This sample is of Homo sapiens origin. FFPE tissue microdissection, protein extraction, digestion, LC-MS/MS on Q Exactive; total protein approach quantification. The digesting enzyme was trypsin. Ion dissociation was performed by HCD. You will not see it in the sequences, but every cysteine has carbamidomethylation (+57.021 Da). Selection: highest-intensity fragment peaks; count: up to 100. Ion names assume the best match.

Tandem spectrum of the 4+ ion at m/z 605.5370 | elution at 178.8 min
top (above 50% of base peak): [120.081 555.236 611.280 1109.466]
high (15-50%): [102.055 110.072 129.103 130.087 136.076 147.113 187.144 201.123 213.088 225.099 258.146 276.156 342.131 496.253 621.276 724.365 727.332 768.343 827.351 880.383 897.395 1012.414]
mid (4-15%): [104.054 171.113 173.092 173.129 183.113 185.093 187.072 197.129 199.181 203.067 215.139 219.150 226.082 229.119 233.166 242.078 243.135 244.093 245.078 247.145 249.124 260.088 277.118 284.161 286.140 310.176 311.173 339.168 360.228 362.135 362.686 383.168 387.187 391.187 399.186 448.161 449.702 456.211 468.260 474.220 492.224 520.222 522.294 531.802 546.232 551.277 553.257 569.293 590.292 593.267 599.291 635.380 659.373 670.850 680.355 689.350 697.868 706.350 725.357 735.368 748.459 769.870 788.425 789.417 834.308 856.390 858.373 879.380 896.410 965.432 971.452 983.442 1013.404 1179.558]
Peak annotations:
147.113,y1
276.156,y2
391.187,y3
520.222,y4
621.276,y5
768.343,y6
897.395,y7
1012.414,y8
1109.466,y9
555.236,y9²⁺
225.099,b2
383.168,b4
496.253,b5
611.280,b6
724.365,b7
362.686,b7²⁺
896.410,b9
983.442,b10
492.224,b10²⁺
599.291,b12²⁺
129.103,y1-H2O
130.087,y1-NH3
258.146,y2-H2O
879.380,y7-H2O
546.232,y9-H2O²⁺
593.267,b6-H2O
706.350,b7-H2O
965.432,b10-H2O
1179.558,b12-H2O
590.292,b12-H2O²⁺
468.260,a5
171.113,internal GI
173.129,internal SL-CO
183.113,internal SL-H2O
185.093,internal PD-CO
187.144,internal LT-CO
197.129,internal LT-H2O
201.123,internal SL
203.067,internal DS
213.088,internal PD
215.139,internal LT
229.119,internal ID
242.078,internal GDS-H2O
245.078,internal DE
249.124,internal FT
260.088,internal GDS
277.118,internal EF
286.140,internal GID
342.131,internal PDE
387.187,internal TGID
102.055,imm E
110.072,imm H
120.081,imm F
What it could be:
* HSTGIDIGDSLTIPDEFTEDEK (very high)
Modified residues: none | Chemical formula: C103H159N25O42 | Theoretical neutral mass: 2418.1074 Da | Matched intensity: 69% | Cleavages seen: 17 of 21 | Protein: Mitochondrial adenyl nucleotide antiporter SLC25A24 (SLC25A24, Q6NUK1) | Position in protein: 168-189 | Species: Homo sapiens | Observed mass: 2418.119 Da | Order not shown by the fragments: H1-S2, T3-G4, G8-D9, L11-T12